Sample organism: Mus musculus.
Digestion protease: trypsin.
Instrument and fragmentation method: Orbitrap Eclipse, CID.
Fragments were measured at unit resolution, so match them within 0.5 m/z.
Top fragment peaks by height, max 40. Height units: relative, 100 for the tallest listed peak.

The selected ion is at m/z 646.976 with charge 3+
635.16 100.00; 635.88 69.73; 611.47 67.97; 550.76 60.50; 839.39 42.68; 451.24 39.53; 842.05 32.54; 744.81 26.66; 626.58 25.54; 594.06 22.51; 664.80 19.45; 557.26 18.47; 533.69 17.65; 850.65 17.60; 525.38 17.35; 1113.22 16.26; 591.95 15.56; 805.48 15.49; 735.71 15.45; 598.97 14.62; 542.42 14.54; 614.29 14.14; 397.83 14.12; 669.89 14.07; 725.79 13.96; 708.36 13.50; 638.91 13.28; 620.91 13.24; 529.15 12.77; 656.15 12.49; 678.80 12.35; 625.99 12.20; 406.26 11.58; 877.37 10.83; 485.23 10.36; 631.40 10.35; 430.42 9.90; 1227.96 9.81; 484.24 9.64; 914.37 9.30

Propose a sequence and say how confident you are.
THGQSQSINC[Carbamidomethyl]NTC[Carbamidomethyl]K[TMTpro]
Certainty: confident, 99%
Alternatives: nothing close

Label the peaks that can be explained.
451.24 (y1), 550.76 (y6++), 557.26 (b10++), 611.47 (y2), 614.29 (b11++), 664.80 (b12++), 735.71 (b13-H2O++), 744.81 (b13++), 839.39 (b8), 842.05 (y12-H2O++)